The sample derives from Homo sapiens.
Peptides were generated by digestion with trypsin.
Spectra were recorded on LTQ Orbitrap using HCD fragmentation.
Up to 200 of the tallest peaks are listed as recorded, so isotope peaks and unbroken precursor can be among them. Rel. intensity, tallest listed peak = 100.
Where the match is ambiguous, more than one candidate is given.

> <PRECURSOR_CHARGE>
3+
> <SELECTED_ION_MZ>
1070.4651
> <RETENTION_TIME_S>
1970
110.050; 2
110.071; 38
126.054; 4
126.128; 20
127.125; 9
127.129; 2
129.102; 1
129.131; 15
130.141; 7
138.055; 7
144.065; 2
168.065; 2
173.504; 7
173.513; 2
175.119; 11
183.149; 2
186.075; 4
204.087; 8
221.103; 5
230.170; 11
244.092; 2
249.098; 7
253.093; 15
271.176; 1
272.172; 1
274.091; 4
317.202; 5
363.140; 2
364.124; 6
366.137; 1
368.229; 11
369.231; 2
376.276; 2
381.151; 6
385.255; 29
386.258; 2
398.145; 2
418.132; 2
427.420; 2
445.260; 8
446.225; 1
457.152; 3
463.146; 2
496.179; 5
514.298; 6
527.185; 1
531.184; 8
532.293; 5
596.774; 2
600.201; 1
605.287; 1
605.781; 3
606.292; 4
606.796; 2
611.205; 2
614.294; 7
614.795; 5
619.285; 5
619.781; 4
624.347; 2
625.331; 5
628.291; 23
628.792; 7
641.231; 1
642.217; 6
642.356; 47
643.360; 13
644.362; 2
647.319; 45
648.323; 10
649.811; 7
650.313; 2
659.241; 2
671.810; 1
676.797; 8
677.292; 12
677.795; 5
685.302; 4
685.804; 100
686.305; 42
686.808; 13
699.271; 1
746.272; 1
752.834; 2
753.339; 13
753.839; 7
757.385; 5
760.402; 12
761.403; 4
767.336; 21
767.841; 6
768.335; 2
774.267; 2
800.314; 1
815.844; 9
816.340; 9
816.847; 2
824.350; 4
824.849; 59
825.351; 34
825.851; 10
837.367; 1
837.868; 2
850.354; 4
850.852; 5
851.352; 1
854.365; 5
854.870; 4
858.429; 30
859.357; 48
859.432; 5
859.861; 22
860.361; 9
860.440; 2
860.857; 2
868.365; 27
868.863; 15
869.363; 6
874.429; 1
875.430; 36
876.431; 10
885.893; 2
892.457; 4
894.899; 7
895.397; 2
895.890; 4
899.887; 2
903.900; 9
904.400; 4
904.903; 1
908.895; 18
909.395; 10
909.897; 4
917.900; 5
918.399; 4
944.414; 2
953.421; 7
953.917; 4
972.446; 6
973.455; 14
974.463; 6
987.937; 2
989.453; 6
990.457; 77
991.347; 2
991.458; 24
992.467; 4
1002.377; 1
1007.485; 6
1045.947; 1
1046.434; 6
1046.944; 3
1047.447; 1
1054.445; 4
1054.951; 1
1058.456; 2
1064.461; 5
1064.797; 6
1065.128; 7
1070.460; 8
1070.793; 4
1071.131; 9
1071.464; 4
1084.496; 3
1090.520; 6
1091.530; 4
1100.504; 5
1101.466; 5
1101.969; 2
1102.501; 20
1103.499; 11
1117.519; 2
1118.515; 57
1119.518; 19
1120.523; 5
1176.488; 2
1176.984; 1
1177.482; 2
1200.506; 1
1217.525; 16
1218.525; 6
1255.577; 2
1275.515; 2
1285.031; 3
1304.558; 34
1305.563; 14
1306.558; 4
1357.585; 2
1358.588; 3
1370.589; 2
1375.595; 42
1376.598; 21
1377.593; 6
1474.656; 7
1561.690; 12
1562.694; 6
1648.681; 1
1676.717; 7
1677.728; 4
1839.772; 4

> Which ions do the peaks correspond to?
| m/z | ion |
|---|---|
| 175.119 | y1 +R |
| 385.255 | y3 +PL |
| 514.298 | y4 +E |
| 642.356 | y5 +Q |
| 757.385 | y6 +D |
| 858.429 | y7 +T |
| 973.455 | y8 +D |
| 1102.501 | y9 +E |
| 1217.525 | y10 +D |
| 1304.558 | y11 +S |
| 1375.595 | y12 +A |
| 1474.656 | y13 +V |
| 1561.690 | y14 +S |
| 1676.717 | y15 +D |
| 1839.772 | y16 +Y |
| 1046.434 | y18^2 +HD |
| 317.202 | b1 +[+229.1629]-S |
| 445.260 | b2 +Q |
| 532.293 | b3 +S |
| 647.319 | b4 +D |
| 760.402 | b5 +L |
| 875.430 | b6 +D |
| 990.457 | b7 +D |
| 1118.515 | b8 +Q |
| 1255.577 | b9 +H |
| 628.291 | b9^2 |
| 1370.589 | b10 +D |
| 685.804 | b10^2 |
| 767.336 | b11^2 +Y |
| 1648.681 | b12 +D |
| 824.849 | b12^2 |
| 868.365 | b13^2 +S |
| 917.900 | b14^2 +V |
| 953.421 | b15^2 +A |
| 1054.445 | b17^2 +SD |
| 1176.488 | b19^2 +ED |
| 271.176 | y2-17 |
| 368.229 | y3-17 |
| 624.347 | y5-18 |
| 625.331 | y5-17 |
| 1084.496 | y9-18 |
| 1200.506 | y10-17 |
| 1357.585 | y12-18 |
| 1101.466 | y19-18^2 |
| 972.446 | b7-18 |
| 1100.504 | b8-18 |
| 619.285 | b9-18^2 |
| 676.797 | b10-18^2 |
| 677.292 | b10-17^2 |
| 815.844 | b12-18^2 |
| 859.357 | b13-18^2 |
| 908.895 | b14-18^2 |
| 944.414 | b15-18^2 |
| 987.937 | b16-18^2 |
| 1275.515 | b21-18^2 |
| 1090.520 | a8 |
| 1064.461 | prec-18^3 |
| 1070.460 | prec^3 |
| 244.092 | int. DQ |
| 253.093 | int. HD |
| 381.151 | int. DQH |
| 496.179 | int. DDQH |
| 531.184 | int. HDYD |
| 110.071 | H immonium |
| 230.170 | cleaved tag |
| 126.128 | tag reporter |
| 127.125 | tag reporter |
| 127.129 | tag reporter |
| 129.131 | tag reporter |
| 130.141 | tag reporter |
| 369.231 | y3-17+i |
| 386.258 | y3+i |
| 619.781 | b9-18^2+i |
| 628.792 | b9^2+i |
| 643.360 | y5+i |
| 644.362 | y5+2i |
| 648.323 | b4+i |
| 677.795 | b10-17^2+i |
| 686.305 | b10^2+i |
| 686.808 | b10^2+2i |
| 761.403 | b5+i |
| 767.841 | b11^2+i |
| 816.340 | b12-18^2+i |
| 816.847 | b12-18^2+2i |
| 825.351 | b12^2+i |
| 825.851 | b12^2+2i |
| 859.432 | y7+i |
| 859.861 | b13-18^2+i |
| 860.361 | b13-18^2+2i |
| 860.440 | y7+2i |
| 860.857 | b13-18^2+3i |
| 868.863 | b13^2+i |
| 869.363 | b13^2+2i |
| 876.431 | b6+i |
| 909.395 | b14-18^2+i |
| 909.897 | b14-18^2+2i |
| 918.399 | b14^2+i |
| 953.917 | b15^2+i |
| 974.463 | y8+i |
| 991.458 | b7+i |
| 992.467 | b7+2i |
| 1046.944 | y18^2+i |
| 1047.447 | y18^2+2i |
| 1054.951 | b17^2+i |
| 1064.797 | prec-18^3+i |
| 1065.128 | prec-18^3+2i |
| 1070.793 | prec^3+i |
| 1071.131 | prec^3+2i |
| 1071.464 | prec^3+3i |
| 1091.530 | a8+i |
| 1101.969 | y19-18^2+i |
| 1103.499 | y9+i |
| 1119.518 | b8+i |
| 1120.523 | b8+2i |
| 1176.984 | b19^2+i |
| 1177.482 | b19^2+2i |
| 1218.525 | y10+i |
| 1305.563 | y11+i |
| 1306.558 | y11+2i |
| 1358.588 | y12-18+i |
| 1376.598 | y12+i |
| 1377.593 | y12+2i |
| 1562.694 | y14+i |
| 1677.728 | y15+i |

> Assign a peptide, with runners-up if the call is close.
[+229.1629]-SQSDLDDQHDYDSVASDEDTDQEPLR
Estimated probability: 0.99

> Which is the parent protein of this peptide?
ARF GTPase-activating protein GIT1 (GIT1, Q9Y2X7), residues 373 to 398.

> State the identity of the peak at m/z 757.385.
The peak at m/z 757.385 is assigned to y6, which represents the last 6 residues (DQEPLR), charge 1+.